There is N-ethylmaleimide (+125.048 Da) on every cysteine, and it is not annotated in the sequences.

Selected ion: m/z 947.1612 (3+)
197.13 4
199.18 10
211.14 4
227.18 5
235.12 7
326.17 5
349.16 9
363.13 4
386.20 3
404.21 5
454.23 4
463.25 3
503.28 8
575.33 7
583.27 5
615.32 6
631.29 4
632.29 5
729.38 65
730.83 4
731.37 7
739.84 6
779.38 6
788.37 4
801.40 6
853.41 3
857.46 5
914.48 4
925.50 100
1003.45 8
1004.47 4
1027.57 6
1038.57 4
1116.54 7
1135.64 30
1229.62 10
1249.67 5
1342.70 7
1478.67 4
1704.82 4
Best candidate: LIPHNPNAGLSDLM(ox)TNPIPVPEVQEK [near certain]
Chemical formula: C125H203N33O40S
Mass error: +1.1 ppm
Bond coverage: 14 of 25
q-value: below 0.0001
Assignments: 404.21 y3 | 503.28 y4 | 729.38 y6 | 925.50 y8 | 463.25 y8^2 | 1038.57 y9 | 1135.64 y10 | 1249.67 y11 | 227.18 b2 | 575.33 b5 | 857.46 b8 | 914.48 b9 | 1027.57 b10 | 1229.62 b12 | 615.32 b12^2 | 1342.70 b13 | 1704.82 b16 | 386.20 y3-18 | 199.18 a2 | 197.13 internal PV | 211.14 internal IP | 235.12 internal PH | 326.17 internal VPE | 349.16 internal PHN | 363.13 internal M(ox)TN | 454.23 internal PEVQ | 583.27 internal PEVQE | 631.29 internal PHNPNA

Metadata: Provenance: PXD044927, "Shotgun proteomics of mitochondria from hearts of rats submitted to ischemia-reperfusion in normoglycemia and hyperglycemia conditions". The sample was taken from Rattus norvegicus. Peptides were produced with trypsin as the protease. The instrument in this experiment was Q Exactive HF.